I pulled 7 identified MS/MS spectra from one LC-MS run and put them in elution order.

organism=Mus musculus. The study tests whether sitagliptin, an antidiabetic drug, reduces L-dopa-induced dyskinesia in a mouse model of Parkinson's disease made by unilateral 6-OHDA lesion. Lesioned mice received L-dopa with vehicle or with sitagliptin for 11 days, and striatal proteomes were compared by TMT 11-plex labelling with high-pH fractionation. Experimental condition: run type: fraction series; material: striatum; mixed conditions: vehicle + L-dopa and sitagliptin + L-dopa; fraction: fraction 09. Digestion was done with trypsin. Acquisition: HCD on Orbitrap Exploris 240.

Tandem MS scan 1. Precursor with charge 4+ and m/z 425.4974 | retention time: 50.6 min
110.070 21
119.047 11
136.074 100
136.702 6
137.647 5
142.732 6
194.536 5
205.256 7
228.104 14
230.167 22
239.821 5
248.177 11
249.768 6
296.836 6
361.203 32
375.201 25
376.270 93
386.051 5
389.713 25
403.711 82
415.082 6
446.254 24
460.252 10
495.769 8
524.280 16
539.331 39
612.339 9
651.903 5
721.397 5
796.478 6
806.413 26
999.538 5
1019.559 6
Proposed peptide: DLLRNHGIAGLYK[TMT6plex] - firm
Fragment assignments: 376.270 -> y1+, 539.331 -> y2+, 612.339 -> b5+, 375.201 -> b6++, 806.413 -> b7+, 403.711 -> b7++, 460.252 -> b8++, 495.769 -> b9++, 524.280 -> b10++, 110.070 -> imm(H), 136.074 -> imm(Y), 230.167 -> intact tag

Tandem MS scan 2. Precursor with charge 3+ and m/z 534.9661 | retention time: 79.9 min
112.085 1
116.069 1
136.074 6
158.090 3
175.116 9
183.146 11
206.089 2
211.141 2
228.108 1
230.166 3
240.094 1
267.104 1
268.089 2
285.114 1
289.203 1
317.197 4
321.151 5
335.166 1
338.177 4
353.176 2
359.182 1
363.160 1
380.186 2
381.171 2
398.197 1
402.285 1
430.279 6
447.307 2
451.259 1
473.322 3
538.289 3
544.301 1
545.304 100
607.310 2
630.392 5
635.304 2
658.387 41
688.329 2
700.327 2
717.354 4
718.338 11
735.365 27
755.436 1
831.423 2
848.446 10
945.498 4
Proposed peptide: [TMT6plex]-SIDLPIQS[Dehydrated]SLYR - good
Fragment assignments: 175.116 -> y1+, 338.177 -> y2+, 451.259 -> y3+, 538.289 -> y4+, 607.310 -> y5+, 735.365 -> y6+, 848.446 -> y7+, 945.498 -> y8+, 317.197 -> b1+, 430.279 -> b2+, 545.304 -> b3+, 658.387 -> b4+, 755.436 -> b5+, 158.090 -> y1-NH3+, 321.151 -> y2-NH3+, 717.354 -> y6-H2O+, 718.338 -> y6-NH3+, 359.182 -> y6-H2O++, 831.423 -> y7-NH3+, 289.203 -> a1+, 402.285 -> a2+, 630.392 -> a4+, 183.146 -> LP-CO internal, 211.141 -> LP internal, 267.104 -> QS[Dehydrated]S-H2O internal, 285.114 -> QS[Dehydrated]S internal, 398.197 -> IQS[Dehydrated]S internal, 112.085 -> imm(R-NH3), 136.074 -> imm(Y), 230.166 -> intact tag

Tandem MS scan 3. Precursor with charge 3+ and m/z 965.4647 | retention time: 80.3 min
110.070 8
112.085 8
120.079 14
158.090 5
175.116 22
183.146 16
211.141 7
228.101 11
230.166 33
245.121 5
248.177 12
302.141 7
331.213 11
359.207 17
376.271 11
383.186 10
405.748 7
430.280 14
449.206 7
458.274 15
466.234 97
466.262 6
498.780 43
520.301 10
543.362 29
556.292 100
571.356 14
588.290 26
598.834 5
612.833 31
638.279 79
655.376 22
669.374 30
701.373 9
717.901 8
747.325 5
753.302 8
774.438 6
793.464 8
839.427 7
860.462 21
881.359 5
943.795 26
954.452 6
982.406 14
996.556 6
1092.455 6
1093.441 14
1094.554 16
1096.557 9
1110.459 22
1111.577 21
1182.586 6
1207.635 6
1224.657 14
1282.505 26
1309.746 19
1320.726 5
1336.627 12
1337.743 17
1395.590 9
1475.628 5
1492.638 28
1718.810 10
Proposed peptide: [TMT6plex]-EVIM[Oxidation]RADDLLPLGDQTQDGDFGSR via the M+1 peak - firm
Fragment assignments: 175.116 -> y1+, 466.234 -> y4+, 638.279 -> y6+, 753.302 -> y7+, 881.359 -> y8+, 982.406 -> y9+, 1110.459 -> y10+, 1282.505 -> y12+, 1395.590 -> y13+, 1492.638 -> y14+, 1718.810 -> y16+, 359.207 -> b1+, 458.274 -> b2+, 571.356 -> b3+, 588.290 -> b8++, 701.373 -> b10++, 158.090 -> y1-NH3+, 245.121 -> y2-NH3+, 302.141 -> y3-NH3+, 449.206 -> y4-NH3+, 1092.455 -> y10-H2O+, 1093.441 -> y10-NH3+, 1475.628 -> y14-NH3+, 996.556 -> b7-CH4SO+, 1111.577 -> b8-CH4SO+, 1224.657 -> b9-CH4SO+, 1337.743 -> b10-CH4SO+, 331.213 -> a1+, 430.280 -> a2+, 543.362 -> a3+, 943.795 -> parent-CH4SO+++, 183.146 -> LP-CO internal, 211.141 -> LP internal, 383.186 -> PLGD internal, 112.085 -> imm(R-NH3), 120.079 -> imm(F), 230.166 -> intact tag

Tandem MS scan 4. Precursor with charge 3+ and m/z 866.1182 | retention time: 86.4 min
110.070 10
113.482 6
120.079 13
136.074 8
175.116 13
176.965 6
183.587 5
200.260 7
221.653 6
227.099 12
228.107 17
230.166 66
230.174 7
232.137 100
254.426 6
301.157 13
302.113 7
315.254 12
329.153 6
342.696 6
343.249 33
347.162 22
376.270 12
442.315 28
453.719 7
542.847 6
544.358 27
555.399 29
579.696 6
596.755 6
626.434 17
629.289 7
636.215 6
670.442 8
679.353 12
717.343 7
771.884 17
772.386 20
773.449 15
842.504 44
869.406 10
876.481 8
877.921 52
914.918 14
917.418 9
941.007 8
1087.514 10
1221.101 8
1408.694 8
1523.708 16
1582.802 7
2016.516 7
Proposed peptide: [TMT6plex]-IVLATDPDADRLAVAELQEN[Deamidated]GR - firm
Fragment assignments: 175.116 -> y1+, 232.137 -> y2+, 347.162 -> y3+, 717.343 -> y6+, 917.418 -> y8+, 1087.514 -> y10+, 771.884 -> y14++, 877.921 -> y16++, 343.249 -> b1+, 442.315 -> b2+, 555.399 -> b3+, 626.434 -> b4+, 842.504 -> b6+, 329.153 -> y3-H2O+, 869.406 -> y16-NH3++, 315.254 -> a1+, 230.166 -> intact tag, 772.386 -> y14++ 13C

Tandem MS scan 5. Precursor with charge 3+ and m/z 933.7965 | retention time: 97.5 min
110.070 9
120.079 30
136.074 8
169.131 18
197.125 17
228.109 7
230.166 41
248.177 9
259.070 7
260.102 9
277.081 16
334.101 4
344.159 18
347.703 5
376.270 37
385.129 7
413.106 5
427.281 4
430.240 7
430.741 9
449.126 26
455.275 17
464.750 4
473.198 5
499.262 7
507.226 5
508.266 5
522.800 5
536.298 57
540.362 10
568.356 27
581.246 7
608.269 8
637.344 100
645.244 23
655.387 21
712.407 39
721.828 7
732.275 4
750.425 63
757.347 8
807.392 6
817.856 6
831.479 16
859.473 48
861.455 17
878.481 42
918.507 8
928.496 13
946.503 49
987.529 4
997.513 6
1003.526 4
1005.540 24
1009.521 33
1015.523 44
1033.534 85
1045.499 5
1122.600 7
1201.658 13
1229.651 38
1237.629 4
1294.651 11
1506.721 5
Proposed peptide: [TMT6plex]-PQISGFSSPVM[Oxidation]EGDLMQLTC[Carbamidomethyl]K[TMT6plex] - firm
Fragment assignments: 376.270 -> y1+, 536.298 -> y2+, 637.344 -> y3+, 750.425 -> y4+, 878.481 -> y5+, 1009.521 -> y6+, 1122.600 -> y7+, 1237.629 -> y8+, 1294.651 -> y9+, 455.275 -> b2+, 568.356 -> b3+, 655.387 -> b4+, 712.407 -> b5+, 859.473 -> b6+, 946.503 -> b7+, 1033.534 -> b8+, 1229.651 -> b10+, 861.455 -> y5-NH3+, 430.741 -> y5-H2O++, 1506.721 -> y11-CH4SO+, 928.496 -> b7-H2O+, 1015.523 -> b8-H2O+, 427.281 -> a2+, 540.362 -> a3+, 831.479 -> a6+, 918.507 -> a7+, 1005.540 -> a8+, 1201.658 -> a10+, 169.131 -> PV-CO internal, 197.125 -> PV internal, 259.070 -> M[Oxidation]E-H2O internal, 260.102 -> MQ internal, 277.081 -> M[Oxidation]E internal, 334.101 -> M[Oxidation]EG internal, 344.159 -> PVM[Oxidation] internal, 449.126 -> M[Oxidation]EGD internal, 473.198 -> PVM[Oxidation]E internal, 645.244 -> PVM[Oxidation]EGD internal, 120.079 -> imm(F), 230.166 -> intact tag

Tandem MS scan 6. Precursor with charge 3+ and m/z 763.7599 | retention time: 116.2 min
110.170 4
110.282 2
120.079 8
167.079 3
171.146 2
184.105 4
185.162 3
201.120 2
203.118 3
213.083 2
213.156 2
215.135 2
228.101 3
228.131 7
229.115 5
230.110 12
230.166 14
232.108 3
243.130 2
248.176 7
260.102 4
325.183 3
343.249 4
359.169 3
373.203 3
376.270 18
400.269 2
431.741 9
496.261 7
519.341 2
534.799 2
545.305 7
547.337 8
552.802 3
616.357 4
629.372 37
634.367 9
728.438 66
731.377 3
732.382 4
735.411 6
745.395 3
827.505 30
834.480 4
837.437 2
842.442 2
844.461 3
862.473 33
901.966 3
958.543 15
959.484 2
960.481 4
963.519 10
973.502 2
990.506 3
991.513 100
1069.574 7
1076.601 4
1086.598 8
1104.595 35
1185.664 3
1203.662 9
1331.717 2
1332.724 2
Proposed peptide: [TMT6plex]-LGFSEVELVQMVVD[Dehydrated]GVK[TMT6plex] - good
Fragment assignments: 376.270 -> y1+, 629.372 -> y4+, 728.438 -> y5+, 827.505 -> y6+, 958.543 -> y7+, 1086.598 -> y8+, 1185.664 -> y9+, 343.249 -> b1+, 400.269 -> b2+, 547.337 -> b3+, 634.367 -> b4+, 862.473 -> b6+, 991.513 -> b7+, 1104.595 -> b8+, 1203.662 -> b9+, 1331.717 -> b10+, 1069.574 -> y8-NH3+, 534.799 -> y8-H2O++, 616.357 -> b4-H2O+, 745.395 -> b5-H2O+, 844.461 -> b6-H2O+, 973.502 -> b7-H2O+, 519.341 -> a3+, 834.480 -> a6+, 963.519 -> a7+, 1076.601 -> a8+, 185.162 -> LV-CO internal, 201.120 -> EV-CO internal, 213.156 -> LV internal, 215.135 -> EL-CO internal, 228.131 -> VQ internal, 229.115 -> EV internal, 232.108 -> QM-CO internal, 243.130 -> EL internal, 260.102 -> QM internal, 359.169 -> VQM internal, 120.079 -> imm(F), 230.166 -> intact tag, 1332.724 -> b10+ 13C

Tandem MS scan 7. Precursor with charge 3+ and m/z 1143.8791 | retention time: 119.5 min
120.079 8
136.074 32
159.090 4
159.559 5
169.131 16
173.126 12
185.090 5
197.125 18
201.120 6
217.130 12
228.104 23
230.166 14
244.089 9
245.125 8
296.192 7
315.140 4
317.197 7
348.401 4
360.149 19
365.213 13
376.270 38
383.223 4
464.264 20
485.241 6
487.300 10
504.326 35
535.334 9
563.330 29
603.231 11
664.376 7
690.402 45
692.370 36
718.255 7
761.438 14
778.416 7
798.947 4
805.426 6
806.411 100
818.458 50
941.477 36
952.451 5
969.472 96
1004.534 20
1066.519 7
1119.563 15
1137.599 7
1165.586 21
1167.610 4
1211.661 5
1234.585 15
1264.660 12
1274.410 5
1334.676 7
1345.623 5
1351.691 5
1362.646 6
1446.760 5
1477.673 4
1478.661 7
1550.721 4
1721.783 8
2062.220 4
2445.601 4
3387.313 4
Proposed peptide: [TMT6plex]-SFVQ[Deamidated]NYPVVSIEDPFDQDDWGAWQK[TMT6plex] - good
Fragment assignments: 376.270 -> y1+, 504.326 -> y2+, 690.402 -> y3+, 761.438 -> y4+, 818.458 -> y5+, 1004.534 -> y6+, 1119.563 -> y7+, 1234.585 -> y8+, 1362.646 -> y9+, 1477.673 -> y10+, 1721.783 -> y12+, 317.197 -> b1+, 464.264 -> b2+, 563.330 -> b3+, 692.370 -> b4+, 806.411 -> b5+, 969.472 -> b6+, 1066.519 -> b7+, 1165.586 -> b8+, 1264.660 -> b9+, 1351.691 -> b10+, 487.300 -> y2-NH3+, 1345.623 -> y9-NH3+, 952.451 -> b6-NH3+, 1446.760 -> b11-H2O+, 535.334 -> a3+, 664.376 -> a4+, 778.416 -> a5+, 941.477 -> a6+, 1137.599 -> a8+, 169.131 -> PV-CO internal, 173.126 -> SI-CO internal, 197.125 -> PV internal, 201.120 -> SI internal, 217.130 -> PF-CO internal, 244.089 -> Q[Deamidated]N internal, 245.125 -> PF internal, 296.192 -> PVV internal, 315.140 -> WQ internal, 360.149 -> DPF internal, 383.223 -> PVVS internal, 603.231 -> PFDQD internal, 718.255 -> PFDQDD internal, 120.079 -> imm(F), 136.074 -> imm(Y), 159.090 -> imm(W), 230.166 -> intact tag